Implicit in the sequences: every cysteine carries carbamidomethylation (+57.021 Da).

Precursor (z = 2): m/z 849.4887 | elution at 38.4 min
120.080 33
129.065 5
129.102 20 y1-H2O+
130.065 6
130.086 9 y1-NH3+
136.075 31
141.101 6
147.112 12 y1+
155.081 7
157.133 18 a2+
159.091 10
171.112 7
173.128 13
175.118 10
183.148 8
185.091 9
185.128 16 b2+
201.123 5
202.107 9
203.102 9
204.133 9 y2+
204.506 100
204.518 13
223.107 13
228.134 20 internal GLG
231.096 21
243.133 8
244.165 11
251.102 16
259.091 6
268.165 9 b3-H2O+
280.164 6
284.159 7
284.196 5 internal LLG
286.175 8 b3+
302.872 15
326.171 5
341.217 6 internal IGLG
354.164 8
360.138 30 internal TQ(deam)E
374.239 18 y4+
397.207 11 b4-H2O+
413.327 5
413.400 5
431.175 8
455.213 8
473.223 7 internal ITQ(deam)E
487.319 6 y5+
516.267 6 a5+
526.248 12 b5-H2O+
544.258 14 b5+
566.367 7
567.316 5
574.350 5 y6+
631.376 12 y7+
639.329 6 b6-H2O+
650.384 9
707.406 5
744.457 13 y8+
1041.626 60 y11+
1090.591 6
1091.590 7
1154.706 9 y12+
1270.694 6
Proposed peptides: {"AITQ(deam)ELPSLLGSIGLGK": "secure"}
Modified residues: deamidation on Q4
Formula: C76H132N18O25
Matched intensity: 42%
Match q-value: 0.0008
Protein: Sarcalumenin (Srl, Q7TQ48)
Location: 433-449
Taxon: Mus musculus
Neutral mass: 1696.963 Da
Order not fixed by the main ion series: A1-I2, Q4-E5, P7-L9, G14-L15

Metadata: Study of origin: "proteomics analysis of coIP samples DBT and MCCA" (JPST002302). The biological source of the sample is Mus musculus. Recorded for this sample: treatment: anti-DBT antibody pull-down. Digestion was done with trypsin. Measured on Q Exactive (HCD).